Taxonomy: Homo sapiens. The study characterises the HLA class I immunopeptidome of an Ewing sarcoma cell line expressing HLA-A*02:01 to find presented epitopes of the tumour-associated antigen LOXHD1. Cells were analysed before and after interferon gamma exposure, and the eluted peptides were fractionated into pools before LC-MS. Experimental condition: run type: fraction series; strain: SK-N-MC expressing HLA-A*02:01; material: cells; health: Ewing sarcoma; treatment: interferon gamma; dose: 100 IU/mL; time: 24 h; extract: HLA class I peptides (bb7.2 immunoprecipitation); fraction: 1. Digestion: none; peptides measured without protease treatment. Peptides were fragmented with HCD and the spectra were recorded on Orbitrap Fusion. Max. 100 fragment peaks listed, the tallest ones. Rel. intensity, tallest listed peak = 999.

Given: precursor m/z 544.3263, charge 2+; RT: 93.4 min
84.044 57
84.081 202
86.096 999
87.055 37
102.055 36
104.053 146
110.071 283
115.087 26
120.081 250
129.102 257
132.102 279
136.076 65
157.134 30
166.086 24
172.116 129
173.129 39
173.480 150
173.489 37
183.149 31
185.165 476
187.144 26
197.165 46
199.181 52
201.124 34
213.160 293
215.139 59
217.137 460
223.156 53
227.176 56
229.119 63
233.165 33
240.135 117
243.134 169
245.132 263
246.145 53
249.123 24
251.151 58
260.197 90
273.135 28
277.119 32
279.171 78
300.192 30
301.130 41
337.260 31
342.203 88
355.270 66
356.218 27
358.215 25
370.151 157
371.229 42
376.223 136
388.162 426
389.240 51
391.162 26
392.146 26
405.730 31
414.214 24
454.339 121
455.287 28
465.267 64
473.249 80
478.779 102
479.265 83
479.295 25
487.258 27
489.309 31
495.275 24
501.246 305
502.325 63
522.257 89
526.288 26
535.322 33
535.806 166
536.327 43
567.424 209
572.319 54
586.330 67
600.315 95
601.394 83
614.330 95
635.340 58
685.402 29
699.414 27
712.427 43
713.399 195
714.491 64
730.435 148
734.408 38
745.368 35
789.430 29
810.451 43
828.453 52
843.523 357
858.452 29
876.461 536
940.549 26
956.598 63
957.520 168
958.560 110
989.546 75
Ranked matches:
1) MLIEVIEKL	99%
Chemical formula: C50H90N10O14S
Calculated monoisotopic mass: 1086.6359 Da
Error: +2.0 ppm
Bonds covered: 8 of 8
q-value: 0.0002
Protein match: AP-3 complex subunit beta-1 (AP3B1, O00203)
Location: 187-195
Residues the ladder does not order: none
Identified fragments: imm E-H2O at 84.044, imm K-NH3 at 84.081, imm L/I at 86.096, imm E at 102.055, imm M at 104.053, y1+ at 132.102, a2+ at 217.137, b2+ at 245.132, y2+ at 260.197, int(IEV) at 342.203, int(LIE) at 356.218, b3+ at 358.215, y3-H2O+ at 371.229, y3+ at 389.240, int(LIEV) at 455.287, b8++ at 478.779, b4+ at 487.258, y4+ at 502.325, precursor-H2O++ at 535.322, precursor-NH3++ at 535.806, b5+ at 586.330, y5+ at 601.394, b6+ at 699.414, y6-H2O+ at 712.427, y6-NH3+ at 713.399, y6+ at 730.435, b7-H2O+ at 810.451, b7+ at 828.453, y7+ at 843.523, y8+ at 956.598
Likely interfering peptide: VLSYHIPFL (2+), giving b2+ at 213.160, y2+ at 279.171, b3+ at 300.192, y3+ at 376.223, y4+ at 489.309, b5+ at 600.315, y6+ at 789.430, y7+ at 876.461, b8+ at 957.520, y8+ at 989.546